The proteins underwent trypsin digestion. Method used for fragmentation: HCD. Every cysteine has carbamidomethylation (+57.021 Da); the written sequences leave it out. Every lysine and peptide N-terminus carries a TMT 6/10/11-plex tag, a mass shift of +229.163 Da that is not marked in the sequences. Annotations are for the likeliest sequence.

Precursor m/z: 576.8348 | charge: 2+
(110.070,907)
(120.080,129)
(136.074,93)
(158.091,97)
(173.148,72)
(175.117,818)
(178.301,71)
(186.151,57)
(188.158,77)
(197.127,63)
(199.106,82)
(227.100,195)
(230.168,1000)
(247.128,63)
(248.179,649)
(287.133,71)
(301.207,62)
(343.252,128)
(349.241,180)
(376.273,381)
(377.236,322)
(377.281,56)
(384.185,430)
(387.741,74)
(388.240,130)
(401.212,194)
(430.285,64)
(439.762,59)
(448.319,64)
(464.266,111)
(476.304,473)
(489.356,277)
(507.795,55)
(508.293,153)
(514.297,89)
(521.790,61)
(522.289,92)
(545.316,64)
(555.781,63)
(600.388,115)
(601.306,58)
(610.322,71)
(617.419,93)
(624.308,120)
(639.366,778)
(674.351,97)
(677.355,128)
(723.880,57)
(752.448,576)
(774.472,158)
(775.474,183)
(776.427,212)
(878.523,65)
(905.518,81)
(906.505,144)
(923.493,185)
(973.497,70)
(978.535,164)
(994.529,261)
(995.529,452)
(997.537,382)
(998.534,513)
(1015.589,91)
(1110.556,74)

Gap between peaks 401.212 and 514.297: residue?
Measured gap 113.085 versus residue mass 113.084: a match to leucine or isoleucine (L/I).

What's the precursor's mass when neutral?
Neutral mass: 1151.655 Da; formula: (m/z − 1.00728) × 2.

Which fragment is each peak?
{"Imm-F": 120.080, "Imm-Y": 136.074, "y1-NH3": 158.091, "y1": 175.117, "intact tag": 230.168, "y2-NH3": 287.133, "a1": 349.241, "b1": 377.236, "y3-NH3": 384.185, "y3": 401.212, "b2": 476.304, "y4": 514.297, "b3": 639.366, "y5": 677.355, "b4": 752.448, "y6": 776.427, "b6": 978.535}

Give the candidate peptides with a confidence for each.
FVYLPER (0.98)

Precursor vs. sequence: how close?
The deviation from the calculated m/z of 576.8344 is +0.7 ppm.

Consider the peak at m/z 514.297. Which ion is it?
m/z 514.297 is labelled y4, which refers to the last 4 residues (LPER), charge 1+.

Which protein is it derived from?
TLR4 interactor with leucine rich repeats (Tril, Q9DBY4, Mus musculus), residues 634 to 640.

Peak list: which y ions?
y1, y3, y4, y5 and y6.